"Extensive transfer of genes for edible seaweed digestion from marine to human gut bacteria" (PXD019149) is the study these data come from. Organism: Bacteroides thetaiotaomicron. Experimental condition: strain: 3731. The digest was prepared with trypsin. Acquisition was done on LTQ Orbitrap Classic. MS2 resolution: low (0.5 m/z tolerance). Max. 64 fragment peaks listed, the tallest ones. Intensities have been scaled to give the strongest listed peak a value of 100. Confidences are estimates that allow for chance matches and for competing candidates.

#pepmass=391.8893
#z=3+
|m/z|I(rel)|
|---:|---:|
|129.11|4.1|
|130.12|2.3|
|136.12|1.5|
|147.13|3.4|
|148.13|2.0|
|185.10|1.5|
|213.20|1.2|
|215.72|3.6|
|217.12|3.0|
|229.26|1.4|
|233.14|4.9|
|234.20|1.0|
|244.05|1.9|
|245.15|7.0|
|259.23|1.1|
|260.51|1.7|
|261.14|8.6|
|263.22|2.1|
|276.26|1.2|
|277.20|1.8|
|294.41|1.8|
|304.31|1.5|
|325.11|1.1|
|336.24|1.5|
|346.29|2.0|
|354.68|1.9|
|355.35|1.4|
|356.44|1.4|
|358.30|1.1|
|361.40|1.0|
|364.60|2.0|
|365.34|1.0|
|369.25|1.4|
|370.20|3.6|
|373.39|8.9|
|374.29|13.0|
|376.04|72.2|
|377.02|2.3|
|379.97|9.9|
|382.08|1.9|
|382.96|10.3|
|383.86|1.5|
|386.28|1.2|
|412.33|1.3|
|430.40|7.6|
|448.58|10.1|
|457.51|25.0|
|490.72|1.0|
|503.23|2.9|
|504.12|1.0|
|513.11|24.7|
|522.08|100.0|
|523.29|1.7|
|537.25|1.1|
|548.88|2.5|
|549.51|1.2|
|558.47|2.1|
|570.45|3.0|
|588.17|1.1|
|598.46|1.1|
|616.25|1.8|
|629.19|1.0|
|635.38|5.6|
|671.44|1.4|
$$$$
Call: MEEIIKPVSK [near certain]
Modified residues: none; Formula: C52H92N12O16S; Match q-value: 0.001
Marked peaks: {"129.11": "y1-18", "147.13": "y1", "215.72": "y4^2", "217.12": "y2-17", "233.14": "a2", "261.14": "b2", "430.40": "y4", "448.58": "y8-18^2", "457.51": "y8^2", "503.23": "b4", "504.12": "b4+i", "513.11": "y9-18^2", "522.08": "y9^2", "558.47": "y5"}